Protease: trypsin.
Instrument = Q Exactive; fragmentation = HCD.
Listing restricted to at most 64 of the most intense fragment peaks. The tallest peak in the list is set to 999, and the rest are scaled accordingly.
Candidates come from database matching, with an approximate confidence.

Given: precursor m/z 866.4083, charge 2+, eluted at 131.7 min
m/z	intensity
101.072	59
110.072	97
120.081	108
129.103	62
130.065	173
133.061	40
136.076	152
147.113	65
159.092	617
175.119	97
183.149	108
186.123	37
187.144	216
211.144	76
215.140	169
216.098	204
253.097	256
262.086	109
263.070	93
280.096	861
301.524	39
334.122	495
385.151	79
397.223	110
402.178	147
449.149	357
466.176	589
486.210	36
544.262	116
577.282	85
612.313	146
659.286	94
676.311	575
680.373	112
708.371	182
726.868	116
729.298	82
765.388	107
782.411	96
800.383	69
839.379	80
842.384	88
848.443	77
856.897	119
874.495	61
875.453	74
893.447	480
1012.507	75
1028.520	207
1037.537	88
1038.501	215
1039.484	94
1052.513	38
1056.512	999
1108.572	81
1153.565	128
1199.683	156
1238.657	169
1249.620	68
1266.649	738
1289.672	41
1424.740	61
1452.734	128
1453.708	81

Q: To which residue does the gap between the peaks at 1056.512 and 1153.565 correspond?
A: For a gap of 97.053, the match is proline (P), with residue mass 97.053.

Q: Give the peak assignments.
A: [(101.072, "Imm-Q"), (110.072, "Imm-H"), (133.061, "y1+"), (136.076, "Imm-Y"), (159.092, "Imm-W"), (183.149, "PI-CO internal"), (187.144, "a2+"), (211.144, "PI internal"), (215.140, "b2+"), (216.098, "y2-CH4SO+"), (262.086, "y2-H2O+"), (263.070, "y2-NH3+"), (280.096, "y2+"), (334.122, "WM(ox) internal"), (397.223, "PIW internal"), (402.178, "y3-CH4SO+"), (449.149, "y3-NH3+"), (466.176, "y3+"), (486.210, "HGQY internal"), (544.262, "PIWM(ox) internal"), (577.282, "b10++"), (612.313, "y5-CH4SO+"), (659.286, "y5-NH3+"), (676.311, "y5+"), (680.373, "a6+"), (708.371, "b6+"), (726.868, "b12++"), (765.388, "b7+"), (800.383, "b13++"), (839.379, "y6+"), (893.447, "b8+"), (1028.520, "a9+"), (1038.501, "b9-H2O+"), (1039.484, "b9-NH3+"), (1056.512, "b9+"), (1153.565, "b10+"), (1238.657, "a11+"), (1249.620, "b11-NH3+"), (1266.649, "b11+"), (1424.740, "a12+"), (1452.734, "b12+")]

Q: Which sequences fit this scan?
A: TLLDQHGQYPIWM(ox)N - confident

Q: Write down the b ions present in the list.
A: b2, b6, b7, b8, b9, b10, b11, b12 and b13.

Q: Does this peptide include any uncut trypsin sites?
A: Count: 0.

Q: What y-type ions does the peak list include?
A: y1, y2, y3, y5 and y6.